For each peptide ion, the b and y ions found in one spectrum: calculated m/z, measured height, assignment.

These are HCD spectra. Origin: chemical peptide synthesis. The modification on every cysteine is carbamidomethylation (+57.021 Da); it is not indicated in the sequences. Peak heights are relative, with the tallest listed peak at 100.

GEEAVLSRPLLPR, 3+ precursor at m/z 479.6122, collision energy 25
187.071 37 b2
298.200 1 y5^2
316.114 9 b3
376.250 3 y6^2
387.151 6 b4
419.767 23 y7^2
476.309 63 y8^2
486.219 3 b5
525.843 48 y9^2
561.361 65 y10^2
595.393 8 y5
625.883 100 y11^2

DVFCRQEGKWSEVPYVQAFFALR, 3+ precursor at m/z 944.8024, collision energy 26
175.119 6 y1
215.103 4 b2
359.240 4 y3
506.309 3 y4
560.764 4 b9^2
606.332 36 y10^2
653.377 5 y5
653.803 17 b10^2
655.866 5 y11^2
697.320 8 b11^2
724.414 7 y6
761.841 21 b12^2
806.361 5 b6
811.375 100 b13^2
852.473 15 y7
859.901 6 b14^2
935.404 21 b7
941.433 11 b15^2
951.541 10 y8
990.967 9 b16^2
992.425 7 b8
1114.604 4 y9
1120.520 5 b9
1211.657 91 y10
1310.726 5 y11

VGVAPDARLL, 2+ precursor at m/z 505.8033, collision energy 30
132.102 14 y1
157.097 12 b2
256.166 47 b3
327.203 13 b4
342.706 49 y6^2
378.224 13 y7^2
472.324 35 y4
587.351 8 y5
684.404 100 y6
755.441 39 y7
854.509 4 y8
911.531 20 y9

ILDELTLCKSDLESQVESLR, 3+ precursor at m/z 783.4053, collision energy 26
175.119 4 y1
227.175 27 b2
375.235 4 y3
471.245 15 b4
504.278 15 y4
584.329 4 b5
603.346 19 y5
644.826 12 b11^2
731.405 8 y6
775.878 15 y13^2
809.406 4 b14^2
818.437 31 y7
832.420 15 y14^2
882.943 54 y15^2
939.485 27 y16^2
947.479 19 y8
1004.007 15 y17^2
1061.520 100 y18^2
1118.062 23 y19^2
1288.645 4 b11

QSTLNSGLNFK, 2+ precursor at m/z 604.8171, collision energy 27
147.113 13 y1
216.098 22 b2
294.181 21 y2
317.146 8 b3
390.206 2 y7^2
408.224 22 y3
430.230 3 b4
446.748 3 y8^2
497.272 2 y9^2
521.308 6 y4
544.273 2 b5
578.330 34 y5
665.362 67 y6
779.405 100 y7
892.489 28 y8
993.536 41 y9
1080.568 14 y10

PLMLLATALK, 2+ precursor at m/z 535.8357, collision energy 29
147.113 7 y1
211.144 69 b2
260.197 5 y2
331.234 5 y3
342.185 24 b3
432.282 8 y4
455.269 11 b4
503.319 19 y5
568.353 3 b5
616.403 30 y6
639.390 3 b6
729.487 38 y7
740.438 1 b7
811.475 2 b8
860.527 100 y8
973.611 31 y9

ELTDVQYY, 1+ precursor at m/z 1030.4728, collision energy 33
182.081 63 y1
243.134 57 b2
344.182 19 b3
345.145 33 y2
459.209 100 b4
558.277 51 b5
686.336 10 b6

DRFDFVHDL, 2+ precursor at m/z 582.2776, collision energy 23
132.102 2 y1
247.129 4 y2
384.188 32 y3
459.217 75 b7^2
483.256 3 y4
516.730 100 b8^2
524.764 31 y8^2
534.231 12 b4
630.325 8 y5
681.299 6 b5
780.367 65 b6
892.420 2 y7
917.426 7 b7

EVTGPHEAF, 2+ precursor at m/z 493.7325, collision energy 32
166.086 89 y1
229.118 26 b2
237.123 10 y2
300.642 2 y5^2
329.153 10 y6^2
330.166 2 b3
379.677 25 y7^2
503.225 25 y4
600.278 41 y5
621.299 3 b6
657.299 54 y6
750.342 4 b7
758.347 100 y7
821.379 6 b8
857.415 3 y8

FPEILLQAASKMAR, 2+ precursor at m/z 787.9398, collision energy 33
175.119 32 y1
245.128 26 b2
374.171 56 b3
377.197 6 y3
487.255 29 b4
544.816 6 y10^2
592.324 18 y5
600.339 18 b5
601.358 12 y11^2
663.361 32 y6
665.879 6 y12^2
713.423 9 b6
714.406 53 y13^2
734.398 68 y7
862.456 100 y8
975.540 97 y9
1088.625 85 y10
1201.708 21 y11
1330.751 24 y12
1427.804 6 y13